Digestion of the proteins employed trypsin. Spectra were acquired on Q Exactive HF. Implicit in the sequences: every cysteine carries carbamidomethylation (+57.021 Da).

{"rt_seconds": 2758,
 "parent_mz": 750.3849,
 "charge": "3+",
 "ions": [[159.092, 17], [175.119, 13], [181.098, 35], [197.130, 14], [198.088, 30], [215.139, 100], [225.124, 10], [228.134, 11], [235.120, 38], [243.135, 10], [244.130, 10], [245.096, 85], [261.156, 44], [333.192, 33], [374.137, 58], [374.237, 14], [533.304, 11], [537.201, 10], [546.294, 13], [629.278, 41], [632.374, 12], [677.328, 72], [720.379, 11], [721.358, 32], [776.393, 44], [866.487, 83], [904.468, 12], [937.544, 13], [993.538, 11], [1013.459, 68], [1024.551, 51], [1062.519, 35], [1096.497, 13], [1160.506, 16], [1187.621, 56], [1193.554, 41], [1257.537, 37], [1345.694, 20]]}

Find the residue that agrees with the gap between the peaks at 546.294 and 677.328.
Observed difference: 131.034. Matching residue: methionine (M). Residue mass: 131.040.

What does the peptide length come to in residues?
Residues: 21.

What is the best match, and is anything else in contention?
KATSSAMVQSAYSAPHVTVWK
Certainty: 99%

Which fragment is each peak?
Imm-W (159.092), y2 (333.192), y4 (533.304), b6 (546.294), y5 (632.374), b7 (677.328), int(PHVTVW) (720.379), b8 (776.393), y7 (866.487), b9 (904.468), y8 (937.544), y9 (1024.551), b11 (1062.519), y10 (1187.621), y12 (1345.694)

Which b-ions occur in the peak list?
b6, b7, b8, b9 and b11.

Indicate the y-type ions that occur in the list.
y2, y4, y5, y7, y8, y9, y10 and y12.

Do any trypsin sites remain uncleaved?
1 in total, after K1.

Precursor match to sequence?
Error +0.8 ppm vs. calculated m/z 750.3843.